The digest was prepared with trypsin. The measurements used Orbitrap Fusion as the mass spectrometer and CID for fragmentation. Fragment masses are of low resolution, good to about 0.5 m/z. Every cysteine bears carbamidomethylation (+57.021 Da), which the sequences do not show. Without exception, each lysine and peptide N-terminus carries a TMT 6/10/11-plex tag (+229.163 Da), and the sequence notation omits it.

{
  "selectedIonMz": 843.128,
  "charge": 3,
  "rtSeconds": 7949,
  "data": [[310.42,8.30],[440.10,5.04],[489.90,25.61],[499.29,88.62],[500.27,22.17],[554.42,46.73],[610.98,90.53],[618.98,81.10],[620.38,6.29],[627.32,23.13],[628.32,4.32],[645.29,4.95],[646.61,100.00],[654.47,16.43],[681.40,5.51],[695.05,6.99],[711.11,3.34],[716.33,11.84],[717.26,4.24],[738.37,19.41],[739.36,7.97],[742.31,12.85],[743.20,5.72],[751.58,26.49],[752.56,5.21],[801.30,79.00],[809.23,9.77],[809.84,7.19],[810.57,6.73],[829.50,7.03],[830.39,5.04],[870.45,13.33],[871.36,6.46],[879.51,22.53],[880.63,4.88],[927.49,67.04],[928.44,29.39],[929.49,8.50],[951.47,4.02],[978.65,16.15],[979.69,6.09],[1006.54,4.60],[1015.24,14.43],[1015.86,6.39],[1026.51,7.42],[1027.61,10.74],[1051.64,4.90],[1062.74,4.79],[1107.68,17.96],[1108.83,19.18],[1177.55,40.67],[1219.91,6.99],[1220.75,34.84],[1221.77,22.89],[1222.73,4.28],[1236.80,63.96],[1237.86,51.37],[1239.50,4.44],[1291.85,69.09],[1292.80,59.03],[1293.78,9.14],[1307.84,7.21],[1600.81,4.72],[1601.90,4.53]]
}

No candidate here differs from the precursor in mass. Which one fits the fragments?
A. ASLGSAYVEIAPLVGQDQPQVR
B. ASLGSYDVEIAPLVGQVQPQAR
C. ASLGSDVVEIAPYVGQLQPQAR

ASLGSAYVEIAPLVGQDQPQVR, choice A.

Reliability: firm
Ion assignments: b11^2+ = 646.61, b10^2+ = 610.98, y4 = 499.29, y11^2+ = 618.98, b14^2+ = 801.30, b11 = 1291.85, y8 = 927.49, y11 = 1236.80, b11 iso1 = 1292.80, y11 iso1 = 1237.86, b9^2+ = 554.42, b21^2+ = 1177.55, b10 = 1220.75, y8 iso1 = 928.44, b13^2+ = 751.58, b8^2+ = 489.90, y5 = 627.32, b10 iso1 = 1221.77, b7 = 879.51, y4 iso1 = 500.27, b9 = 1107.68, y12^2+ = 654.47, b8 = 978.65, b18^2+ = 1015.24, y7 = 870.45, y6 = 742.31, y9 = 1026.51, y12 = 1307.84, b15^2+ = 829.50, b12^2+ = 695.05, y7 iso1 = 871.36, b8 iso1 = 979.69, y6 iso1 = 743.20, b7 iso1 = 880.63, y5 iso1 = 628.32, y13^2+ = 711.11